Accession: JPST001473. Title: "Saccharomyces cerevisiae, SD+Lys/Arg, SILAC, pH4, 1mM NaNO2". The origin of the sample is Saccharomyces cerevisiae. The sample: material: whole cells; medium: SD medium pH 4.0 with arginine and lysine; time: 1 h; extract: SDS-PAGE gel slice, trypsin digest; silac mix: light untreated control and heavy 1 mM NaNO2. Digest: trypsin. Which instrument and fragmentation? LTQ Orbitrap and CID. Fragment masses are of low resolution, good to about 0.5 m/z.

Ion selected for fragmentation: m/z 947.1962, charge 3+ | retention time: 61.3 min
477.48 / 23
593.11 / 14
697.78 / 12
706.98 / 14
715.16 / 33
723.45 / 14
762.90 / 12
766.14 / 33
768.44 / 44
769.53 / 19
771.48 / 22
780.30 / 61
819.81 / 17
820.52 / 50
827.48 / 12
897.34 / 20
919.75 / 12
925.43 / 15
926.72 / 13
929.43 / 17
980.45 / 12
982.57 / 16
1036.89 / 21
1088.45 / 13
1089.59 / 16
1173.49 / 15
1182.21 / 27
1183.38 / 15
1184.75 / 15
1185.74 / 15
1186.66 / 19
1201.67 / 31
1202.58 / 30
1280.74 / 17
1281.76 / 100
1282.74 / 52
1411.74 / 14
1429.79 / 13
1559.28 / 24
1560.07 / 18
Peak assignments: 477.48 [y4] | 593.11 [y11 2+] | 715.16 [y13 2+] | 768.44 [y7] | 769.53 [y7 M+1] | 780.30 [b13 2+] | 819.81 [b14-H2O 2+ or y15 2+] | 827.48 [b7] | 929.43 [b16 2+] | 980.45 [b17 2+] | 982.57 [y9] | 1036.89 [b18 2+] | 1182.21 [b21 2+] | 1184.75 [y11] | 1186.66 [y21 2+] | 1201.67 [b10] | 1280.74 [b11-H2O] | 1281.76 [y12] | 1282.74 [y12 M+1] | 1411.74 [b12 or y13-NH3]
What it could be: {"LPEQQK(+4)VFNLPLFPTTTIGSFPQTK(+4)": "99%"}
PTMs: a SILAC label on K6 and a SILAC label on K25
Monoisotopic mass: 2838.5771 Da
Matched intensity: 60%
From protein: 5-methyltetrahydropteroyltriglutamate--homocysteine methyltransferase (MET6, P05694)
Species: Saccharomyces cerevisiae
Stretches of unproven order: L1-Q4, Q5-V7, F8-L10, P11-L12, G19-F21, P22-K25